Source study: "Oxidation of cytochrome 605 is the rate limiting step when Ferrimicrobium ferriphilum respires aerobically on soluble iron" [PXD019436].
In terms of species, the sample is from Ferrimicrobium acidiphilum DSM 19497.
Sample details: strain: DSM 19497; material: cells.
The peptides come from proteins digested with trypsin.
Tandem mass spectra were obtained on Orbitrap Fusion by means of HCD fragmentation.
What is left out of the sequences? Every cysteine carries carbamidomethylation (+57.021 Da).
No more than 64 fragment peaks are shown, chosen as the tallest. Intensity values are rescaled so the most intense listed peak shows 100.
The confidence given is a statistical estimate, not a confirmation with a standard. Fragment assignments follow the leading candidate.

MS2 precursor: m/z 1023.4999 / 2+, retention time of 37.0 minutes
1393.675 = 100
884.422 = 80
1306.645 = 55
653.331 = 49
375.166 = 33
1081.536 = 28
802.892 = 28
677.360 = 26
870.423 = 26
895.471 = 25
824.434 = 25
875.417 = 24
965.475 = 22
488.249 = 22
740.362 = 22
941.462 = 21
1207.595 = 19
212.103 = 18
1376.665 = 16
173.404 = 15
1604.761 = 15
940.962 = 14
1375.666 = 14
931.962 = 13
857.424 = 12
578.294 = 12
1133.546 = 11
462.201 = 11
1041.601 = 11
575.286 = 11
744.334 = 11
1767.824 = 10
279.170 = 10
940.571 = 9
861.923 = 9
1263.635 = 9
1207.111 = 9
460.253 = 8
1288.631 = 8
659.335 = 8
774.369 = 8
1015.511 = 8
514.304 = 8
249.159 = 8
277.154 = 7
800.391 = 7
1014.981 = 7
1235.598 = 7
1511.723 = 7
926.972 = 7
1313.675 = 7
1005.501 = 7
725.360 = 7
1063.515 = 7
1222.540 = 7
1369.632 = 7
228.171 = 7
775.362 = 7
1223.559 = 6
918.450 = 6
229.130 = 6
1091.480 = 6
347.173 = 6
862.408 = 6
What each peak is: y2 +IF at 279.170 | y5 +PNY at 653.331 | y6 +S at 740.362 | y9 +PGA at 965.475 | y13 at 1369.632 | b2 +VK at 228.171 | b6 at 514.304 | b7 +Y at 677.360 | b8 +F at 824.434 | b9 +A at 895.471 | b11 +EG at 1081.536 | b13 +PG at 1235.598 | b14 +A at 1306.645 | b15 +S at 1393.675 | b17 +PN at 1604.761 | b17++ at 802.892 | b18 +Y at 1767.824 | b18++ at 884.422 | b19++ +I at 940.962 | y11-H2O at 1133.546 | b11-H2O at 1063.515 | b14-H2O at 1288.631 | b15-H2O at 1375.666 | b15-NH3 at 1376.665 | b18-H2O++ at 875.417 | b19-H2O++ at 931.962 | precursor-NH3++ at 1014.981 | internal PN at 212.103 | internal YI-CO at 249.159 | internal YI at 277.154 | internal PNY at 375.166 | internal SPNY at 462.201 | internal PNYI at 488.249 | b19++ isotope at 941.462
Top hit: VKGGTAYFAEGPGASPNYIF
Match confidence: high
PTMs: none; Elemental formula: C96H136N22O28; Share of listed intensity explained: 73%; From protein: Periplasmic oligopeptide-binding protein (oppA, A0A0D8FXN5); Location: 54-73; Neutral mass: 2044.985 Da; Order not fixed by the main ion series: V1-K2, G3-A6, E10-G11, P12-G13, P16-N17